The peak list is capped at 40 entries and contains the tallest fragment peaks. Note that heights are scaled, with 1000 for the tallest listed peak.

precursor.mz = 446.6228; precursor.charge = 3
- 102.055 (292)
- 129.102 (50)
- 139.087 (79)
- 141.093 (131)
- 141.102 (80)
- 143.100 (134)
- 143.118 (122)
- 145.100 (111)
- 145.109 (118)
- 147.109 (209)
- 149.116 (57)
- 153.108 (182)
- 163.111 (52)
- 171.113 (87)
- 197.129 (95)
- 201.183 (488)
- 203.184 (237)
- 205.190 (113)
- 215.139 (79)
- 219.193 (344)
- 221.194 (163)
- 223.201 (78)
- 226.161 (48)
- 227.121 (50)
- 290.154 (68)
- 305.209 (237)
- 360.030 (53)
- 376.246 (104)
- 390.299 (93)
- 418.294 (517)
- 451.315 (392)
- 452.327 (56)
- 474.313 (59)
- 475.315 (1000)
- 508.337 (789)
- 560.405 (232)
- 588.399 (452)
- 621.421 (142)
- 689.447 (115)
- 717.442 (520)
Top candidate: [iTRAQ8plex]-LGLELGK[iTRAQ8plex], probability 99%
Mods: an iTRAQ 8-plex tag on the N-terminus and an iTRAQ 8-plex tag on K7
Monoisotopic mass: 1336.8540 Da
Explained intensity: 61%
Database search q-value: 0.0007
Order taken from the database: none
Assigned peaks: 451.315 (y1); 226.161 (y1 2+); 508.337 (y2); 621.421 (y3); 418.294 (b1); 475.315 (b2); 588.399 (b3); 717.442 (b4); 390.299 (a1); 560.405 (a3); 689.447 (a4); 143.118 (internal-GL-CO); 171.113 (internal-GL); 102.055 (immonium E); 305.209 (cleaved tag)

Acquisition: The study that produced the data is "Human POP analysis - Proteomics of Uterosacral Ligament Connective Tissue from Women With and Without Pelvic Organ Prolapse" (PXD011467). Organism(s): Homo sapiens. Conditions of this sample: material: uterosacral ligament connective tissue. Digestion of the proteins employed trypsin. The mass spectrometer was Q Exactive.